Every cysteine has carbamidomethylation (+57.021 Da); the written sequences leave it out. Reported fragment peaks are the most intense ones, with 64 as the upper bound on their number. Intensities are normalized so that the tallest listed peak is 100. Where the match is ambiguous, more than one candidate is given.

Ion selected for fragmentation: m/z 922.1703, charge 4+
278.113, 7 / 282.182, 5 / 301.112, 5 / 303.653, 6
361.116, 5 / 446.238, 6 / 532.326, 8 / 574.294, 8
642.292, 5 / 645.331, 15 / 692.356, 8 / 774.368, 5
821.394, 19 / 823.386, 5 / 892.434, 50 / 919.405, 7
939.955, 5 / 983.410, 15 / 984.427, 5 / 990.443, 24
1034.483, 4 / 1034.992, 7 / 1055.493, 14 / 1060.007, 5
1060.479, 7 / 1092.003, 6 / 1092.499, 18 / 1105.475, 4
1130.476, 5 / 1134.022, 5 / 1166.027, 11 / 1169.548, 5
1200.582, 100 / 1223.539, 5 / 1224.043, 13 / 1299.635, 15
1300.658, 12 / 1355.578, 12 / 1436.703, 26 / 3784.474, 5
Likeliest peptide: LHPLACEAYNADFDGDQ[Deamidated]M[Oxidation]AIHVPLSEEAQAEAR - 0.70; alternatively LHPLACEAYNADFDGDQM[Oxidation]AIHVPLSEEAQAEAR picked at isotope +1 - 0.15
A deamidated peptide is hard to tell from a heavier isotope of the unmodified one.
Source protein: DNA-directed RNA polymerase subunit beta' (rpoC, Q8DS47) | Position in protein: 439-471
Fragment matches for the first candidate:
mz,ion
278.113,int. YN
282.182,int. PLA
301.112,int. NAD
361.116,int. ACE
446.238,y4
532.326,b5
574.294,y5
642.292,int. PLACEA
645.331,y6
692.356,b6
774.368,y7
821.394,b7
892.434,b8
939.955,y17-H2O^2
990.443,y9
1034.992,y19^2
1055.493,b9
1092.499,y20^2
1166.027,y21^2
1169.548,b10
1200.582,y11
1223.539,y22^2
1224.043,y22^2+i
1299.635,y12
1436.703,y13

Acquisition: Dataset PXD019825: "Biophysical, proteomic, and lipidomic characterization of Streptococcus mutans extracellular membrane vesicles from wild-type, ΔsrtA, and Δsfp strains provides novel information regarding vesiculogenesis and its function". Sampled organism(s): Streptococcus mutans serotype C. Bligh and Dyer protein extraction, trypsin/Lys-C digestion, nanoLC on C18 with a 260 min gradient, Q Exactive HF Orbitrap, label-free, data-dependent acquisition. Conditions of this sample: material: cytoplasmic membrane; medium: Terleckyj defined medium; genotype: srtA deletion. enzyme=trypsin. Note that the instrument was Q Exactive HF.